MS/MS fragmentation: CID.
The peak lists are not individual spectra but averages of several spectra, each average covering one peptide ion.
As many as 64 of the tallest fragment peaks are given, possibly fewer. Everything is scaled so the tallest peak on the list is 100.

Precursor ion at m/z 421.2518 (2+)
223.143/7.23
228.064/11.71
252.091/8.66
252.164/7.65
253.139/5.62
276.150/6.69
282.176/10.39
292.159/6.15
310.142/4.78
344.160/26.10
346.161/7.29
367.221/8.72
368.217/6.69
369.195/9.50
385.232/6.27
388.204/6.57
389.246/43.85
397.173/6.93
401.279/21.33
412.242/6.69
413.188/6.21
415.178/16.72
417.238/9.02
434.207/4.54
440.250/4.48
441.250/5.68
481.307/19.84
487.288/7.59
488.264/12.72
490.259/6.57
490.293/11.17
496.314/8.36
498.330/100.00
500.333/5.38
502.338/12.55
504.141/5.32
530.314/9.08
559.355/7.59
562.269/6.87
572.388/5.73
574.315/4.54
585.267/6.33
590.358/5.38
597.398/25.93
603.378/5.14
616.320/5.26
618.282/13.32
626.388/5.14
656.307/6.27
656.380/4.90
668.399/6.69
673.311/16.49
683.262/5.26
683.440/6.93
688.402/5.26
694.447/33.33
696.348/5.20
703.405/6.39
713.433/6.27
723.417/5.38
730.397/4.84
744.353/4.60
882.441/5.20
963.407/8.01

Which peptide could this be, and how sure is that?
* M(+15.99)PVPIIR, 0.99

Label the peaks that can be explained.
498.330 [y4], 389.246 [precursor-CH4SO^2], 694.447 [y6], 344.160 [b3], 597.398 [y5], 401.279 [y3], 481.307 [y4-NH3], 490.293 [b5-CH4SO], 412.242 [precursor-H2O^2], 603.378 [b6-CH4SO]

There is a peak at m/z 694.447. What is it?
The ion y6 gives the peak at m/z 694.447; it corresponds to the last 6 residues (PVPIIR), charge 1+.

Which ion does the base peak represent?
m/z: 498.330 | Ion: y4 | Description: the last 4 residues (PIIR), charge 1+

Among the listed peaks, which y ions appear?
y3, y4, y5 and y6.